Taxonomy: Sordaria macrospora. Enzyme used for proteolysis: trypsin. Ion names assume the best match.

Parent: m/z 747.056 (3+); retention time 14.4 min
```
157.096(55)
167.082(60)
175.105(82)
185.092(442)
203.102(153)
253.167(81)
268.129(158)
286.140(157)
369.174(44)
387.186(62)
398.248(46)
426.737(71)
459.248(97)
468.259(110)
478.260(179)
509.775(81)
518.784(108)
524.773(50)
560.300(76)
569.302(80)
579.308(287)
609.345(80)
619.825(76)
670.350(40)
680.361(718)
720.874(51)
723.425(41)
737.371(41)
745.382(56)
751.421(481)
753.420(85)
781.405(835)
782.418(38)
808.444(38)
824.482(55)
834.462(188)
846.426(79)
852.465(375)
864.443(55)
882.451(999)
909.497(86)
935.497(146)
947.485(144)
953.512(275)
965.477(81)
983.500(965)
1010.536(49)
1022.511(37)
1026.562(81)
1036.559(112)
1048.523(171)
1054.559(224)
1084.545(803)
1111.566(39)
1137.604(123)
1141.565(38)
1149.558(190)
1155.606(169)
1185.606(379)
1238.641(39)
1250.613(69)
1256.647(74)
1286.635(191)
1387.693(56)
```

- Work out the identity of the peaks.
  [(478.26, "y4+"), (579.31, "y5+"), (680.36, "y6+"), (781.41, "y7+"), (882.45, "y8+"), (983.50, "y9+"), (1084.55, "y10+"), (1185.61, "y11+"), (1286.64, "y12+"), (1387.69, "y13+"), (398.25, "b3+"), (609.35, "b5+"), (751.42, "b7+"), (852.47, "b8+"), (426.74, "b8++"), (953.51, "b9+"), (1054.56, "b10+"), (1155.61, "b11+"), (1256.65, "b12+"), (864.44, "y8-H2O+"), (965.48, "y9-H2O+"), (253.17, "b2-NH3+"), (834.46, "b8-H2O+"), (935.50, "b9-H2O+"), (468.26, "b9-H2O++"), (1036.56, "b10-H2O+"), (518.78, "b10-H2O++"), (1137.60, "b11-H2O+"), (569.30, "b11-H2O++"), (1238.64, "b12-H2O+"), (619.83, "b12-H2O++"), (670.35, "b13-H2O++"), (720.87, "b14-H2O++"), (723.43, "a7+"), (1026.56, "a10+"), (185.09, "internal TT-H2O"), (203.10, "internal TT")]

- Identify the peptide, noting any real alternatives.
  IRQPNAATTTTTTTTTTTTTR [very strong, 99%]

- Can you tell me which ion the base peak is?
  It is y8+ at m/z 882.451: the last 8 residues (TTTTTTTR), charge 1+.

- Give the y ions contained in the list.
  y4, y5, y6, y7, y8, y9, y10, y11, y12 and y13.

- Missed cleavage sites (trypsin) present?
  It contains 1, located after R2.